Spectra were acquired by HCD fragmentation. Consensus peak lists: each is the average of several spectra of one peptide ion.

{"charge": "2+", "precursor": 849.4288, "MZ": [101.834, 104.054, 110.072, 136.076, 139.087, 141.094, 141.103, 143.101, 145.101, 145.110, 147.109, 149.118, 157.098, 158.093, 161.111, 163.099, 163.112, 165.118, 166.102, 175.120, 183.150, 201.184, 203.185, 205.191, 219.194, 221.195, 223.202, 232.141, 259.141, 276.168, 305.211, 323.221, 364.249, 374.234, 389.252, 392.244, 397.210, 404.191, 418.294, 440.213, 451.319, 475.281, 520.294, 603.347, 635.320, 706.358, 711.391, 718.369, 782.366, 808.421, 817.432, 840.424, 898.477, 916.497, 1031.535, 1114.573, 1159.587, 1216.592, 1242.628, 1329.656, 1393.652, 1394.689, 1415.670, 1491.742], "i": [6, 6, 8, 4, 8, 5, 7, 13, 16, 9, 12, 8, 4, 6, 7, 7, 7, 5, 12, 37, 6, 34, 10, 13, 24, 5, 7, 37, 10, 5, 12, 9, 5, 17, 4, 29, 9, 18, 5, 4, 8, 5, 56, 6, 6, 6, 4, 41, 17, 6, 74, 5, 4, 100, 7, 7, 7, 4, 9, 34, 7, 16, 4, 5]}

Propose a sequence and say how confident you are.
[iTRAQ8plex]-SM[Oxidation]QDPIADMLTR 99%

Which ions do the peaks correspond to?
- 104.054: immonium M
- 158.093: y1-NH3
- 175.120: y1
- 259.141: y2-NH3
- 276.168: y2
- 305.211: cleaved tag
- 364.249: a1
- 389.252: y3
- 392.244: b1
- 397.210: int(DPIA)
- 475.281: b2-CH4SO
- 520.294: y4
- 603.347: b3-CH4SO
- 635.320: y5
- 706.358: y6
- 718.369: b4-CH4SO
- 782.366: b4
- 817.432: parent-CH4SO^2
- 840.424: parent-H2O^2
- 898.477: y8-H2O
- 916.497: y8
- 1031.535: y9
- 1114.573: b8-CH4SO
- 1159.587: y10
- 1242.628: y11-CH4SO

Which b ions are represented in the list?
b1 and b4.

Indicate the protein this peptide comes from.
Small ribosomal subunit protein uS8 (rpsH, P0A7W7), residues 2 to 13.